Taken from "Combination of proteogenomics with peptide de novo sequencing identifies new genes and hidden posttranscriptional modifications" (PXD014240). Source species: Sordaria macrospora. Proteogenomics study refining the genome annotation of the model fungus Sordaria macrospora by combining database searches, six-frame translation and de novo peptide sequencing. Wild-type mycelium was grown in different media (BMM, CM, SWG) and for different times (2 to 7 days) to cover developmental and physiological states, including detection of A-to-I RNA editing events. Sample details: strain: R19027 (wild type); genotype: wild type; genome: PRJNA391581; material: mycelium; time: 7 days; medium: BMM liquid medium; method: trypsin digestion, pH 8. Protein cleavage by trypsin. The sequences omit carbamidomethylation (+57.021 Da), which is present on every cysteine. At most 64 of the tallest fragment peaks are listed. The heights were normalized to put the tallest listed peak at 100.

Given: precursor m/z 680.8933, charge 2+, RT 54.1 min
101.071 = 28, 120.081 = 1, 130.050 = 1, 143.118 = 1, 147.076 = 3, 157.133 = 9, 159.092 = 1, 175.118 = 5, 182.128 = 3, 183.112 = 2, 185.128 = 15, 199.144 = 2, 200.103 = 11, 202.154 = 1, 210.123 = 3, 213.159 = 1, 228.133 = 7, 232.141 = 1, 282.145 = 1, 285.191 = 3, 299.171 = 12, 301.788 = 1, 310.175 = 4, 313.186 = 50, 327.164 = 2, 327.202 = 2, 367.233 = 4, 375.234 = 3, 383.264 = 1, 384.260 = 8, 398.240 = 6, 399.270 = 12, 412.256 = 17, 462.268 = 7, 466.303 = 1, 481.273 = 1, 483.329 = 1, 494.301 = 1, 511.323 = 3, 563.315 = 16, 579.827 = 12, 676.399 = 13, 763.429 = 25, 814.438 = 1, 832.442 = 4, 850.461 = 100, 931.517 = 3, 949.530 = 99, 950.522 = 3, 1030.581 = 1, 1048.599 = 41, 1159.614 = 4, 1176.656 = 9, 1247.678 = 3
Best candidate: IAQVVSSITSSLR
Probability correct: 99%
Lower-ranked matches: -
Mods: none
Error: -0.1 ppm
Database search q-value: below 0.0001
Protein: Tubulin alpha chain (SMACR_04628, A0A8S9A4Y9)
Annotation:
ion	m/z
y8	850.46
y9	949.53
b3	313.19
y10	1048.60
immonium Q	101.07
y7	763.43
b4	412.26
y5	563.32
b2	185.13
y6	676.40
internal-AQV	299.17
y11-18^2+	579.83
internal-AQ	200.10
y11	1176.66
a2	157.13
a4	384.26
y4	462.27
internal-QV	228.13
internal-AQVV	398.24
y1	175.12
b5	511.32
y9-18	931.52
a3	285.19
y3	375.23
internal-QVV	327.20
internal-VV	199.14
a5	483.33
b5-17	494.30
y10-18	1030.58